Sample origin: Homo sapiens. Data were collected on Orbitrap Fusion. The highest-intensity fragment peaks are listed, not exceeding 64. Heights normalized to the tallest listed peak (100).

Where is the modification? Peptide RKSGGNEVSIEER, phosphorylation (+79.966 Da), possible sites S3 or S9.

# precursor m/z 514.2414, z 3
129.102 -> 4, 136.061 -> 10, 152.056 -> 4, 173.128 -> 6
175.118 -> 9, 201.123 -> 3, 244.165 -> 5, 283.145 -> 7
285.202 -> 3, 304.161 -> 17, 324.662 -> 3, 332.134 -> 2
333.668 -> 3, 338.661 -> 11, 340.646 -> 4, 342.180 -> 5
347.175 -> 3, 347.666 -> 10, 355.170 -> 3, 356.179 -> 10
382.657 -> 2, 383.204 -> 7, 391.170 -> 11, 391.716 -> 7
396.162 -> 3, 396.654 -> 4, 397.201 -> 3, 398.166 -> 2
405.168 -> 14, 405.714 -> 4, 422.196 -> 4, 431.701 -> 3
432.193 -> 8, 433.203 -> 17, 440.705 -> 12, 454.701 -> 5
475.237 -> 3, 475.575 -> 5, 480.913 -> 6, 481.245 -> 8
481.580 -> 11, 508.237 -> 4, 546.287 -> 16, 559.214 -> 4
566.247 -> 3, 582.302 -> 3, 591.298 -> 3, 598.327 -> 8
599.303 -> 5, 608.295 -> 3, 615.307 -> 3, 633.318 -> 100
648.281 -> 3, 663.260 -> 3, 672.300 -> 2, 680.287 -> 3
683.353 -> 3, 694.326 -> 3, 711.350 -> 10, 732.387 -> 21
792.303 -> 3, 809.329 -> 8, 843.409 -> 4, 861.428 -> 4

The signal assigned to b7++ at 405.168, y5 at 633.318 and y6 at 732.387 is compatible with S3 and not with S9. With the modification at S3, the peptide reads RKS[Phospho]GGNEVSIEER.

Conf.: almost certain, 99%
Marked peaks: 173.13 internal SI-CO; 175.12 y1; 201.12 internal SI; 285.20 b2; 304.16 y2; 332.13 b6-NH3++; 340.65 b6++; 356.18 b7-H3PO4++; 396.16 b7-H2O++; 396.65 b7-NH3++; 405.17 b7++; 405.71 b8-H3PO4++; 433.20 y3; 454.70 b8++; 481.58 precursor-H3PO4+++; 508.24 precursor-H2O+++; 546.29 y4; 566.25 b5; 615.31 y5-H2O; 633.32 y5; 663.26 b6-NH3; 680.29 b6; 711.35 b7-H3PO4; 732.39 y6; 792.30 b7-NH3; 809.33 b7; 861.43 y7